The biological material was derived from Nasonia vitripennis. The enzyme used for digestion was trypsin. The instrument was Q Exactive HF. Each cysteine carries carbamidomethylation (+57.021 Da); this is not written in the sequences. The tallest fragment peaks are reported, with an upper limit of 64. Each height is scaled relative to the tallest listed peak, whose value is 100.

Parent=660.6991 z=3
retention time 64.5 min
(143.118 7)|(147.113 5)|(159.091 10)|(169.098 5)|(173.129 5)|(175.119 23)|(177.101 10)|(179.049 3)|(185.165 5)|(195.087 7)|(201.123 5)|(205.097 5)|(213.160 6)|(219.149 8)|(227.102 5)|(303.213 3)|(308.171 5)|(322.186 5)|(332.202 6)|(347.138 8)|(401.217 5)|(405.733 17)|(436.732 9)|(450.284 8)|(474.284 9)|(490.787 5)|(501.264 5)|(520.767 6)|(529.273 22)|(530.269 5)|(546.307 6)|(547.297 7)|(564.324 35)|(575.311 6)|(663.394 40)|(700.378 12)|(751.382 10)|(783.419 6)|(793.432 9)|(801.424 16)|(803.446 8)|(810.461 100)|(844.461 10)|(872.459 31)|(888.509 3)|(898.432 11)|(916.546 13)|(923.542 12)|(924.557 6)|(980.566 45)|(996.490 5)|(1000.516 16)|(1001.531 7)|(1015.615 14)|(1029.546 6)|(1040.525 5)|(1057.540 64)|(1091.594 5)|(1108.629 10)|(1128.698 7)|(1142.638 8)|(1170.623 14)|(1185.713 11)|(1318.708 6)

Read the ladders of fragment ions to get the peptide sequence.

The precursor is at m/z 660.6991, its charge is 3+, and its neutral mass is 1979.075 Da.

The y series goes from the C-terminus, and its starting value is water plus a proton (19.018):
y1 175.119: +156.101 = R
y2 303.213: +128.094 = K
y3 450.284: +147.071 = F
y4 564.324: +114.040 = N
y5 663.394: +99.070 = V
y6 810.461: +147.067 = F
y7 923.542: +113.081 = L/I
y8 980.566: +57.024 = G
y9 1108.629: +128.063 = Q
Step from the last y ion to MH+: 871.45 = a stretch of undetermined residues

Here is the b series, read from the N-terminus and starting from a proton (1.007):
b2 205.097: +204.090 = a mass that would fit F + G
b4 474.284: +269.187 = a mass that would fit L/I + R
b6 700.378: +226.094 = a mass that would fit E + P
b7 801.424: +101.046 = T
b8 872.459: +71.035 = A
b9 1000.516: +128.057 = Q
b10 1057.540: +57.024 = G
b11 1170.623: +113.083 = L/I

So far the sequence reads [gap 204.090][gap 269.187][gap 226.094]TAQGLFVNFKR, with masses in place of the unread parts. Each L may be isoleucine.

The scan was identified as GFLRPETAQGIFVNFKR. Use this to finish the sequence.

GF weighs 204.090, for the gap of 204.090.
LR weighs 269.185, for the gap of 269.187.
PE weighs 226.095, for the gap of 226.094.
Total: 1979.074 Da calculated, 1979.075 Da from the precursor.

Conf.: 99%
Fragment assignments:
y1+: 175.119
y2+: 303.213
y3+: 450.284
y4+: 564.324
y5+: 663.394
y5++: 332.202
y6+: 810.461
y6++: 405.733
y7+: 923.542
y8+: 980.566
y8++: 490.787
y9+: 1108.629
y15++: 888.509
b2+: 205.097
b4+: 474.284
b6+: 700.378
b7+: 801.424
b7++: 401.217
b8+: 872.459
b8++: 436.732
b9+: 1000.516
b10+: 1057.540
b10++: 529.273
b11+: 1170.623
y4-NH3+: 547.297
y6-NH3+: 793.432
y9-NH3+: 1091.594
y9-NH3++: 546.307
b7-H2O+: 783.419
b10-NH3+: 1040.525
b10-NH3++: 520.767
a2+: 177.101
a8+: 844.461
a10+: 1029.546
internal PE: 227.102